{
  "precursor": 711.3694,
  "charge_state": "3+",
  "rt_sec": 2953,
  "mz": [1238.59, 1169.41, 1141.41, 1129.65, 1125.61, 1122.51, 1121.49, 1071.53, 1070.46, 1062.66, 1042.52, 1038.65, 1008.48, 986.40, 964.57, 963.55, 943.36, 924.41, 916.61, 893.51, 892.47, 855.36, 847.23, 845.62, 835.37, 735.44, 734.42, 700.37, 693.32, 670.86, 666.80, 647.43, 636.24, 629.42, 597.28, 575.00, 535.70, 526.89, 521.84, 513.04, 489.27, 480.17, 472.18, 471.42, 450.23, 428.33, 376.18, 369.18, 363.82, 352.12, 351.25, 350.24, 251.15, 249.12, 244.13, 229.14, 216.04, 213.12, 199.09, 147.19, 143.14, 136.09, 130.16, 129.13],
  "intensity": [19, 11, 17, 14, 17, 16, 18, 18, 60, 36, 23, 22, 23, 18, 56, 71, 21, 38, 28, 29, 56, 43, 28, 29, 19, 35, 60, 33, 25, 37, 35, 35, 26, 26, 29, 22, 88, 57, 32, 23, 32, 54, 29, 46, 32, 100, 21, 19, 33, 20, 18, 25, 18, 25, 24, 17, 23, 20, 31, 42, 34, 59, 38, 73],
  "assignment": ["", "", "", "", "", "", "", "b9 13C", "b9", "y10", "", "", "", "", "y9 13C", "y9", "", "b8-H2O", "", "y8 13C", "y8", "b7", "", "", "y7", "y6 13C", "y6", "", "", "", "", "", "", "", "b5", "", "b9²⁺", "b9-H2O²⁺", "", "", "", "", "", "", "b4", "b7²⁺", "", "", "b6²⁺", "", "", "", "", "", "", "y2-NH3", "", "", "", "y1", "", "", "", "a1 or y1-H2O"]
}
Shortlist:
1. RGHVFEESQVAGTPMFIVK (0.99)
Modifications: none
Formula: C96H150N26O27S
Calculated mass: 2131.0884 Da
Precursor mass error: -1.0 ppm
Bond coverage: 10 of 18
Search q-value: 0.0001
Stretches of unproven order: R1-V4, S8-Q9, P14-V18

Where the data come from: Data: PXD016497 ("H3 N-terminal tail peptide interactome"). Species sampled: Xenopus laevis. Sample conditions: material: egg extract; extract: biotinylated H3.3 N-terminal tail peptide pull-down, streptavidin beads. Digestion of the proteins employed trypsin. Instrument = Orbitrap Fusion; fragmentation = HCD. Low-resolution MS/MS; allow 0.5 m/z on fragment masses.